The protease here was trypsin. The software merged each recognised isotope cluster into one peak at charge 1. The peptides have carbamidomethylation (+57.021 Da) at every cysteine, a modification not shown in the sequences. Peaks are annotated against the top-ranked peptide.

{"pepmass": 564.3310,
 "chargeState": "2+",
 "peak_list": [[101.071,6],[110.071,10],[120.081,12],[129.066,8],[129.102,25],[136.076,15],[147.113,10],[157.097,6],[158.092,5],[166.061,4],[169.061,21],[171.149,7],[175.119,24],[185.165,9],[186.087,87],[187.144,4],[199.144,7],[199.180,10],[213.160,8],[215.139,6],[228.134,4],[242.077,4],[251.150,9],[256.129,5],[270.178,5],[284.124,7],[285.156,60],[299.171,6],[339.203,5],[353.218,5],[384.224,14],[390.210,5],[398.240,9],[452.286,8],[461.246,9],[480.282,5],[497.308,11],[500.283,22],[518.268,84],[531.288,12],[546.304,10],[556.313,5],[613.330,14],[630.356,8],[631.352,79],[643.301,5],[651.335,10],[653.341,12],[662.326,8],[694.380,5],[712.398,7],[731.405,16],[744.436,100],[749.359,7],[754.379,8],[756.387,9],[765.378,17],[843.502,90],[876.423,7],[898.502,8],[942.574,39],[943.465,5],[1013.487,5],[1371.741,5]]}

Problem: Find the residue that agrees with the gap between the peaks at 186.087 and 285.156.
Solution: Observed difference: 99.069. Matching residue: valine (V). Residue mass: 99.068.

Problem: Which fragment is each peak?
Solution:
m/z 101.071: Imm-Q
m/z 129.066: internal GA
m/z 158.092: a2
m/z 169.061: b2-NH3
m/z 171.149: internal VV-CO
m/z 175.119: y1
m/z 185.165: internal VL-CO
m/z 186.087: b2
m/z 199.144: internal VV
m/z 213.160: internal VL
m/z 228.134: internal QV
m/z 285.156: b3
m/z 384.224: b4
m/z 390.210: y3
m/z 461.246: y4
m/z 480.282: b5-NH3
m/z 497.308: b5
m/z 518.268: y5
m/z 631.352: y6
m/z 744.436: y7
m/z 843.502: y8
m/z 942.574: y9

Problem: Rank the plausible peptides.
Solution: GQVVLIGATNR
Assignment confidence: 0.99

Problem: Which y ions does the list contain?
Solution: y1, y3, y4, y5, y6, y7, y8 and y9.

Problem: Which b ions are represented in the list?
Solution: b2, b3, b4 and b5.